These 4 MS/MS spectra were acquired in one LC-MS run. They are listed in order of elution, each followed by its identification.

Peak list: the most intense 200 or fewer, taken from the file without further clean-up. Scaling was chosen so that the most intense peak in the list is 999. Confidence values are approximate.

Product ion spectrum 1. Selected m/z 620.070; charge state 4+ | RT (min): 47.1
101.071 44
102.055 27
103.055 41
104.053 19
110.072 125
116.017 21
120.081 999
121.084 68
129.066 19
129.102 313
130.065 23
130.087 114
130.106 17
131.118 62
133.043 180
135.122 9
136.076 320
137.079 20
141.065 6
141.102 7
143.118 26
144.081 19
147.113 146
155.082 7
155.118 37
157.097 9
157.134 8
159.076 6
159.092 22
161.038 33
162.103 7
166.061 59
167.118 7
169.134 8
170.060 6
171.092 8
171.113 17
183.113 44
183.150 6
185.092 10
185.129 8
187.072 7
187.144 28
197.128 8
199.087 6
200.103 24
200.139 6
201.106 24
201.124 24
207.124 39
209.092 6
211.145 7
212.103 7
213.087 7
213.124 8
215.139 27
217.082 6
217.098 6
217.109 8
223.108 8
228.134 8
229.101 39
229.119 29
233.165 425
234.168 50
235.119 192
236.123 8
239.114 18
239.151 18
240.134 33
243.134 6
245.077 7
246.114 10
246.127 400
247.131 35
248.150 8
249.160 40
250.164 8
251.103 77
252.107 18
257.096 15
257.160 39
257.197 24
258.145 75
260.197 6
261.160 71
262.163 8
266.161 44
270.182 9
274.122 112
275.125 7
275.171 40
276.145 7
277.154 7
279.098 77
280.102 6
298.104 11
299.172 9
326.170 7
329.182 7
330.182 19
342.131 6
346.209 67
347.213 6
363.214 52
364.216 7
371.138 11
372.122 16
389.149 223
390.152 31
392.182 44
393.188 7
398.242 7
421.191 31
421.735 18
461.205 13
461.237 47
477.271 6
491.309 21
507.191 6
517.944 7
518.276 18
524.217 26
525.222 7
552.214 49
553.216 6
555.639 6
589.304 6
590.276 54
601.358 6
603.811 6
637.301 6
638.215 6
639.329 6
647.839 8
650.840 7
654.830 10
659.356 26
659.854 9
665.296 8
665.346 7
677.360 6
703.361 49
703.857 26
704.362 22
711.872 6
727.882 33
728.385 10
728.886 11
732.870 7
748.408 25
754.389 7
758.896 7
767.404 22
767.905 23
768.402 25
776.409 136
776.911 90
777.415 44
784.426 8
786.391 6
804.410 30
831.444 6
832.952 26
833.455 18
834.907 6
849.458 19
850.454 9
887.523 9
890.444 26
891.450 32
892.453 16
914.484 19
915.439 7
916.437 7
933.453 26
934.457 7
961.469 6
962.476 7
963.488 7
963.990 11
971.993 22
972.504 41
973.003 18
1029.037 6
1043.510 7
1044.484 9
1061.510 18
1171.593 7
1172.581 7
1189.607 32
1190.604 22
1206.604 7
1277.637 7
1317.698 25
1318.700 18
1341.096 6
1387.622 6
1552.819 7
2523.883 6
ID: FLC[+57.0215]LDYIPHKKQETIEDAQK with an M+1 precursor, near certain
Modified residues: carbamidomethylation on C3
Molecular formula: C111H174N28O34S
Backbone bonds with an ion: 18 of 19
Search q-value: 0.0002
Protein: Caspase-8 (Casp8, O89110)
Measured neutral mass: 2476.251 Da (M+1 peak)
Residues the ladder does not order: F1-L2
Fragment assignments:
147.113  y1+
275.171  y2+
346.209  y3+
461.237  y4+
590.276  y5+
703.361  y6+
804.410  y7+
933.453  y8+
1061.510  y9+
1189.607  y10+
1317.698  y11+
659.356  y11++
727.882  y12++
776.409  y13++
517.944  y13+++
832.952  y14++
555.639  y14+++
914.484  y15++
971.993  y16++
261.160  b2+
421.191  b3+
129.102  y1-H2O+
130.087  y1-NH3+
257.160  y2-H2O+
258.145  y2-NH3+
329.182  y3-NH3+
915.439  y8-H2O+
1044.484  y9-NH3+
1171.593  y10-H2O+
1172.581  y10-NH3+
650.840  y11-NH3++
767.404  y13-H2O++
963.488  y16-NH3++
233.165  a2+
159.076  internal-DA-CO
183.150  internal-IP-CO
187.072  internal-DA
187.144  internal-TI-CO
197.128  internal-TI-H2O
200.103  internal-AQ
201.124  internal-LD-CO
207.124  internal-PH-CO
211.145  internal-IP
215.139  internal-TI
217.082  internal-ED-CO
229.119  internal-LD
235.119  internal-PH
243.134  internal-IE
245.077  internal-ED
246.127  internal-LC[+57.0215]-CO
249.160  internal-YI-CO
251.103  internal-DY-CO
257.197  internal-KK
266.161  internal-HK
274.122  internal-LC[+57.0215]
277.154  internal-YI
279.098  internal-DY
363.214  internal-PHK
389.149  internal-C[+57.0215]LD
392.182  internal-LDY
491.309  internal-PHKK
552.214  internal-C[+57.0215]LDY
748.408  internal-PHKKQE
101.071  immonium Q
102.055  immonium E
110.072  immonium H
120.081  immonium F
133.043  immonium C(cam)
136.076  immonium Y
121.084  immonium F M+1
130.106  y1-H2O+ M+1
137.079  immonium Y M+1
234.168  a2+ M+1
236.123  internal-PH M+1
247.131  internal-LC[+57.0215]-CO M+1
250.164  internal-YI-CO M+1
252.107  internal-DY-CO M+1
262.163  b2+ M+1
275.125  internal-LC[+57.0215] M+1
280.102  internal-DY M+1
347.213  y3+ M+1
364.216  internal-PHK M+1
390.152  internal-C[+57.0215]LD M+1
393.188  internal-LDY M+1
518.276  y13+++ M+1
553.216  internal-C[+57.0215]LDY M+1
659.854  y11++ M+1
704.362  y6+ M+1
728.385  y12++ M+1
728.886  y12++ M+2
767.905  y13-H2O++ M+1
768.402  y13-H2O++ M+2
776.911  y13++ M+1
777.415  y13++ M+2
833.455  y14++ M+1
916.437  y8-H2O+ M+1
934.457  y8+ M+1
963.990  y16-NH3++ M+1
1190.604  y10+ M+1
1318.700  y11+ M+1

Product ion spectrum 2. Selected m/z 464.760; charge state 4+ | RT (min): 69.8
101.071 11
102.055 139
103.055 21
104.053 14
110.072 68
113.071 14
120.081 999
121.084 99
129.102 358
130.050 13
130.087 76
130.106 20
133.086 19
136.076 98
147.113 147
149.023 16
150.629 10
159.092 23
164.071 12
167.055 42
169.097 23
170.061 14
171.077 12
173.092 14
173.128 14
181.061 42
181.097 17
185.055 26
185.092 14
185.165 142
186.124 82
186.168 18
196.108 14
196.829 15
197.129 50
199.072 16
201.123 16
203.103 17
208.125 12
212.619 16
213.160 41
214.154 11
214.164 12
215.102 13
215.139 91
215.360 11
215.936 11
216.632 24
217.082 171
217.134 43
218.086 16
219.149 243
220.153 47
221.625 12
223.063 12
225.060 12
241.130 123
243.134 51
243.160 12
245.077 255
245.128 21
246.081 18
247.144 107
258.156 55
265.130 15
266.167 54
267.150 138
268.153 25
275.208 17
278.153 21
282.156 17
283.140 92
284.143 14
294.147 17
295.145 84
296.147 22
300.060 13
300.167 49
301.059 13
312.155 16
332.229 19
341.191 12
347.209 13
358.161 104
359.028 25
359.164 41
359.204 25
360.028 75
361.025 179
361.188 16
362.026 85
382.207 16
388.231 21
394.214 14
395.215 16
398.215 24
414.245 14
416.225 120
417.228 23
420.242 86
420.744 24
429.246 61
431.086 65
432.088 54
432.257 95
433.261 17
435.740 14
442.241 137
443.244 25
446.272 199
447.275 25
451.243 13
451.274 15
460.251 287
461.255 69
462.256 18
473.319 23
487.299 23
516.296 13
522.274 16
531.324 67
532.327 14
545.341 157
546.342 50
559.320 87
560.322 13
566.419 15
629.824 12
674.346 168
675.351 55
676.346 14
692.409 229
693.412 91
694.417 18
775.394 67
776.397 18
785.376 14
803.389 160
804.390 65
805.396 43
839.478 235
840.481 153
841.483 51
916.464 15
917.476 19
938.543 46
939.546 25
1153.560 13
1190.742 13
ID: TRTTVDELVFFVNGKK with an M+2 precursor, near certain
Modified residues: none
Molecular formula: C84H136N22O25
Backbone bonds with an ion: 14 of 15
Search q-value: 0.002
Protein: Xanthine dehydrogenase/oxidase (Xdh, Q00519)
Measured neutral mass: 1855.011 Da (M+2 peak)
Residues the ladder does not order: T1-R2
Fragment assignments:
147.113  y1+
275.208  y2+
332.229  y3+
446.272  y4+
545.341  y5+
692.409  y6+
839.478  y7+
420.242  y7++
938.543  y8+
258.156  b2+
359.204  b3+
460.251  b4+
559.320  b5+
674.346  b6+
803.389  b7+
129.102  y1-H2O+
130.087  y1-NH3+
429.246  y4-NH3+
241.130  b2-NH3+
341.191  b3-H2O+
442.241  b4-H2O+
221.625  b4-H2O++
785.376  b7-H2O+
432.257  a4+
531.324  a5+
775.394  a7+
173.128  internal-TV-CO
185.092  internal-TT-H2O
185.165  internal-LV-CO
186.124  internal-GK
201.123  internal-TV
203.103  internal-TT
213.160  internal-LV
215.102  internal-VD
215.139  internal-EL-CO
217.082  internal-DE-CO
219.149  internal-VF-CO
243.134  internal-EL
245.077  internal-DE
247.144  internal-VF
267.150  internal-FF-CO
295.145  internal-FF
300.167  internal-NGK
358.161  internal-DEL
361.188  internal-FVN
394.214  internal-VFF
102.055  immonium E
120.081  immonium F
121.084  immonium F M+1
130.106  y1-H2O+ M+1
186.168  internal-LV-CO M+1
214.164  internal-LV M+1
218.086  internal-DE-CO M+1
220.153  internal-VF-CO M+1
246.081  internal-DE M+1
268.153  internal-FF-CO M+1
296.147  internal-FF M+1
359.164  internal-DEL M+1
420.744  y7++ M+1
433.261  a4+ M+1
443.244  b4-H2O+ M+1
447.275  y4+ M+1
461.255  b4+ M+1
462.256  b4+ M+2
532.327  a5+ M+1
546.342  y5+ M+1
560.322  b5+ M+1
675.351  b6+ M+1
693.412  y6+ M+1
694.417  y6+ M+2
776.397  a7+ M+1
804.390  b7+ M+1
805.396  b7+ M+2
840.481  y7+ M+1
841.483  y7+ M+2
939.546  y8+ M+1

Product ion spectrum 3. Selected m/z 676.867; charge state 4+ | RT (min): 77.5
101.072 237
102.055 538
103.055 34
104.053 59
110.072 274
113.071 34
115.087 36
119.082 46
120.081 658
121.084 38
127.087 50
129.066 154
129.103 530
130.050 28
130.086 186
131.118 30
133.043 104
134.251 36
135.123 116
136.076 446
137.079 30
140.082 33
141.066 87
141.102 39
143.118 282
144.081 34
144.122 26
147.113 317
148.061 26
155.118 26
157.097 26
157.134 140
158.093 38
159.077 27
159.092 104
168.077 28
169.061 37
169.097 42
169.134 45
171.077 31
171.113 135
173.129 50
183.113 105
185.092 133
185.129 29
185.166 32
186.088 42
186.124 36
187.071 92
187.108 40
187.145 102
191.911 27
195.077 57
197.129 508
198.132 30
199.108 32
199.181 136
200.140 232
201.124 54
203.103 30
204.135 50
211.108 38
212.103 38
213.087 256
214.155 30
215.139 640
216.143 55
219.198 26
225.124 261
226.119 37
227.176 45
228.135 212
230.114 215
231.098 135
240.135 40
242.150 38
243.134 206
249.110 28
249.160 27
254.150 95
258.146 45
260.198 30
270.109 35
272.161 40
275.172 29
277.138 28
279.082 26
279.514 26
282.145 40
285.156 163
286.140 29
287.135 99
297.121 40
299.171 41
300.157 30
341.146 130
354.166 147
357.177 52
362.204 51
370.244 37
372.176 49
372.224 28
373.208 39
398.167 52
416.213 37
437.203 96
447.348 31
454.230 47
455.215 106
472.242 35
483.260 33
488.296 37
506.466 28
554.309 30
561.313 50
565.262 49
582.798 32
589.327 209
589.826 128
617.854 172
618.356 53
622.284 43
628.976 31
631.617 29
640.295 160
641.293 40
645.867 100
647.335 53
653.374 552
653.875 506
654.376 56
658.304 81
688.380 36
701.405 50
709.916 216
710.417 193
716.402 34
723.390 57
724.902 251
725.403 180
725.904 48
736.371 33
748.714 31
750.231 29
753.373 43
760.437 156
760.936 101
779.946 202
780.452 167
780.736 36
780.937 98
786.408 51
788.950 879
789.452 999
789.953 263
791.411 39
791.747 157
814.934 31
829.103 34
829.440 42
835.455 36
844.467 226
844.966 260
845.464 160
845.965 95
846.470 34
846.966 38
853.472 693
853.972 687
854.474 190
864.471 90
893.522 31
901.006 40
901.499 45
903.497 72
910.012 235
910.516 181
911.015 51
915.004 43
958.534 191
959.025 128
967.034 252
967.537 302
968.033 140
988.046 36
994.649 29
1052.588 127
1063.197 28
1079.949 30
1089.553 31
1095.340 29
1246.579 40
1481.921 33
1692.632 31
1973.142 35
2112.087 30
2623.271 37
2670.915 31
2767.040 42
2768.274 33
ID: ELETQGINLEGTIALTRYGGVGRGAK with an M+1 precursor, near certain
Modified residues: none
Molecular formula: C116H195N35O39
Backbone bonds with an ion: 17 of 25
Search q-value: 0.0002
Protein: Aminopeptidase NAALADL1 (Naaladl1, Q7M758)
Measured neutral mass: 2703.439 Da (M+1 peak)
Residues the ladder does not order: E1-L2, T4-G6, T16-R17, G19-V21, G22-R23, G24-A25
Fragment assignments:
147.113  y1+
275.172  y3+
488.296  y5+
701.405  y8+
864.471  y9+
561.313  y11++
617.854  y12++
653.374  y13++
709.916  y14++
760.437  y15++
788.950  y16++
853.472  y17++
910.012  y18++
967.034  y19++
243.134  b2+
372.176  b3+
658.304  b6+
129.103  y1-H2O+
130.086  y1-NH3+
200.140  y2-H2O+
201.124  y2-NH3+
258.146  y3-NH3+
779.946  y16-H2O++
844.467  y17-H2O++
901.006  y18-H2O++
225.124  b2-H2O+
354.166  b3-H2O+
455.215  b4-H2O+
640.295  b6-H2O+
753.373  b7-H2O+
102.055  a1+
215.139  a2+
129.066  internal-GA
141.066  internal-GT-H2O
143.118  internal-GI-CO
157.097  internal-GV
157.134  internal-IA-CO
158.093  internal-QG-CO
159.077  internal-GT
169.061  internal-EG-H2O
171.113  internal-GI
185.129  internal-IA
186.088  internal-QG
187.071  internal-EG
203.103  internal-ET-CO
212.103  internal-TQ-H2O
213.087  internal-ET-H2O
228.135  internal-IN
230.114  internal-TQ
231.098  internal-ET
254.150  internal-GTI-H2O
272.161  internal-GTI
282.145  internal-LEG-H2O
285.156  internal-GIN
287.135  internal-TQG
299.171  internal-QGI
300.157  internal-LEG
357.177  internal-NLE
472.242  internal-LETQ
101.072  immonium Q
136.076  immonium Y
137.079  immonium Y M+1
144.122  internal-GI-CO M+1
216.143  a2+ M+1
618.356  y12++ M+1
641.293  b6-H2O+ M+1
653.875  y13++ M+1
654.376  y13++ M+2
710.417  y14++ M+1
760.936  y15++ M+1
780.452  y16-H2O++ M+1
789.452  y16++ M+1
789.953  y16++ M+2
844.966  y17-H2O++ M+1
845.464  y17-H2O++ M+2
845.965  y17-H2O++ M+3
853.972  y17++ M+1
854.474  y17++ M+2
910.516  y18++ M+1
911.015  y18++ M+2
967.537  y19++ M+1
968.033  y19++ M+2

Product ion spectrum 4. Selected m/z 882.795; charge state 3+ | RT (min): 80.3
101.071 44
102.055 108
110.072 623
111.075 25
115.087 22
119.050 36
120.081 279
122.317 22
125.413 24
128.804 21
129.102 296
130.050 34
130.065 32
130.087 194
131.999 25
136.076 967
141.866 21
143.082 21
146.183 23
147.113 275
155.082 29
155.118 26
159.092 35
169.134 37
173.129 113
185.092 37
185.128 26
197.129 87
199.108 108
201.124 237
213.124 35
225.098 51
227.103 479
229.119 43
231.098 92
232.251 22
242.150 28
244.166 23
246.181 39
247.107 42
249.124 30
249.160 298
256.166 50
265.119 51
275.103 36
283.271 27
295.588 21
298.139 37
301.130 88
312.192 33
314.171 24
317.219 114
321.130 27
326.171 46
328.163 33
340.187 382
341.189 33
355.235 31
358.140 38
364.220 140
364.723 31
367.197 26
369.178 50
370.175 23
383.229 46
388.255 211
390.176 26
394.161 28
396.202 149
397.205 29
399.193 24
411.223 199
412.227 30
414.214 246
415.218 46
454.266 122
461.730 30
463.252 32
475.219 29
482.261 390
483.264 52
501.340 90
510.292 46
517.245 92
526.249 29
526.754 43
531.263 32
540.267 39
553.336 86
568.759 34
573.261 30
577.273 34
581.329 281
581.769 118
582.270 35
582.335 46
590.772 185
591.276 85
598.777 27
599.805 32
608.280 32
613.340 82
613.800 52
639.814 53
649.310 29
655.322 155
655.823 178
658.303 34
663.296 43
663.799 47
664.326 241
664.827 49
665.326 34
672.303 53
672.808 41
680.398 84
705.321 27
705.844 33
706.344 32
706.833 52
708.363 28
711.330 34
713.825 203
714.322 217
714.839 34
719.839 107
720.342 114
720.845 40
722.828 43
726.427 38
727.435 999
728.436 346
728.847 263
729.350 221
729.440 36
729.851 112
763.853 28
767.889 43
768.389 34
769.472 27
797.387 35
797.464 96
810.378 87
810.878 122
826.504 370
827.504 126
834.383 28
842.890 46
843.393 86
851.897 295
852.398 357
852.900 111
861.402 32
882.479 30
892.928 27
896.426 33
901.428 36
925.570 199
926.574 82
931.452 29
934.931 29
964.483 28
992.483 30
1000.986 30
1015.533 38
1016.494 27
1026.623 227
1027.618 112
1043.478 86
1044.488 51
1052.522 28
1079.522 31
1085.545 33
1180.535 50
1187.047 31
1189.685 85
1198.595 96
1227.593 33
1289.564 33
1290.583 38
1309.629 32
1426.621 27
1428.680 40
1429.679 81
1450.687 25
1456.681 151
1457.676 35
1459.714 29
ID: IYHSFRTSSFTEYTVVPEIAAVK with an M+1 precursor, near certain
Modified residues: none
Molecular formula: C123H185N29O36
Backbone bonds with an ion: 14 of 22
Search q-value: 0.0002
Protein: Alcohol dehydrogenase 6A (class V) (Adh6a, E9Q5Z6)
Measured neutral mass: 2645.363 Da (M+1 peak)
Residues the ladder does not order: I1-H3, S4-S9, P17-E18
Fragment assignments:
147.113  y1+
246.181  y2+
317.219  y3+
388.255  y4+
501.340  y5+
727.435  y7+
364.220  y7++
826.504  y8+
925.570  y9+
1026.623  y10+
1189.685  y11+
414.214  b3+
1079.522  b9+
540.267  b9++
613.800  b10++
664.326  b11++
1456.681  b12+
728.847  b12++
810.378  b13++
129.102  y1-H2O+
130.087  y1-NH3+
396.202  b3-H2O+
531.263  b9-H2O++
1309.629  b11-H2O+
655.322  b11-H2O++
719.839  b12-H2O++
851.897  b14-H2O++
901.428  b15-H2O++
249.160  a2+
115.087  internal-AA-CO
143.082  internal-AA
169.134  internal-VP-CO
173.129  internal-TV-CO
185.128  internal-IA
197.129  internal-VP
199.108  internal-PE-CO
201.124  internal-TV
225.098  internal-HS
227.103  internal-PE
231.098  internal-TE
242.150  internal-AAV
247.107  internal-YT-H2O
249.124  internal-FT
256.166  internal-IAA
265.119  internal-YT
301.130  internal-YH
314.171  internal-EIA
326.171  internal-VPE
340.187  internal-PEI
355.235  internal-IAAV
394.161  internal-TEY
411.223  internal-PEIA
463.252  internal-YTVV
482.261  internal-PEIAA
581.329  internal-PEIAAV
102.055  immonium E
110.072  immonium H
120.081  immonium F
136.076  immonium Y
111.075  immonium H M+1
341.189  internal-PEI M+1
364.723  y7++ M+1
397.205  b3-H2O+ M+1
412.227  internal-PEIA M+1
415.218  b3+ M+1
483.264  internal-PEIAA M+1
582.335  internal-PEIAAV M+1
655.823  b11-H2O++ M+1
664.827  b11++ M+1
665.326  b11++ M+2
720.342  b12-H2O++ M+1
720.845  b12-H2O++ M+2
728.436  y7+ M+1
729.350  b12++ M+1
729.440  y7+ M+2
729.851  b12++ M+2
810.878  b13++ M+1
827.504  y8+ M+1
852.398  b14-H2O++ M+1
852.900  b14-H2O++ M+2
926.574  y9+ M+1
1027.618  y10+ M+1
1457.676  b12+ M+1

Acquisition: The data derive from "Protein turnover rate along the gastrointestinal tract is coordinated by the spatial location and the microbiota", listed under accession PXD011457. The sample was taken from Mus musculus. Cleavage enzyme: trypsin. Acquired with HCD fragmentation.